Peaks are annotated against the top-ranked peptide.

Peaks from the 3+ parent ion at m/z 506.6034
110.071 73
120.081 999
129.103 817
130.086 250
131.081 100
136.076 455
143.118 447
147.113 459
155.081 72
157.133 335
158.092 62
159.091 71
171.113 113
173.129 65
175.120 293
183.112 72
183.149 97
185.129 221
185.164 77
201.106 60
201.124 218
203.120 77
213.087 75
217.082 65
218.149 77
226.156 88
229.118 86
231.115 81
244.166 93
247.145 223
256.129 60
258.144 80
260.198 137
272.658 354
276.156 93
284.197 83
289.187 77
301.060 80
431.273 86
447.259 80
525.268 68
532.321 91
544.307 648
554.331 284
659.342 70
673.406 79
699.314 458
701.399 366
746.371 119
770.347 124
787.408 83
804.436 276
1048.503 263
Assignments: 120.081 (imm F) | 129.103 (y1-H2O) | 130.086 (y1-NH3) | 147.113 (y1) | 201.124 (y2-NH3) | 218.149 (y2) | 226.156 (b2) | 256.129 (PAS internal) | 258.144 (GLS internal) | 272.658 (y6^2) | 289.187 (y3) | 447.259 (y5) | 544.307 (y6) | 554.331 (b6) | 659.342 (y7) | 673.406 (a7) | 701.399 (b7) | 746.371 (y8)
Possible sequences:
* KPGLSAFASDPASAAK (0.99)
Mods: none
Chemical formula: C67H108N18O22
Precursor mass error: -0.1 ppm
Backbone bonds with an ion: 10 of 15
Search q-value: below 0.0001
From protein: Apyrase (LOC101262543, A0A3Q7IG95)
Organism: Solanum lycopersicum
Measured neutral mass: 1516.788 Da
Probable co-eluting peptide: GILAIDESNATAGKR/3 at m/z 505.94, with 171.113 (b2) | 175.120 (y1) | 284.197 (b3) | 431.273 (y4) | 532.321 (y5) | 804.436 (y8) | 1048.503 (y10)

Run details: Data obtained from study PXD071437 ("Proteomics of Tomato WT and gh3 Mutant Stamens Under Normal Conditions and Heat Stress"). The sample originates from Solanum lycopersicum. Conditions of this sample: strain: Micro-Tom; material: stamens from 10 mm floral buds. Protein digestion was performed with trypsin. What were the spectra measured on? Q Exactive.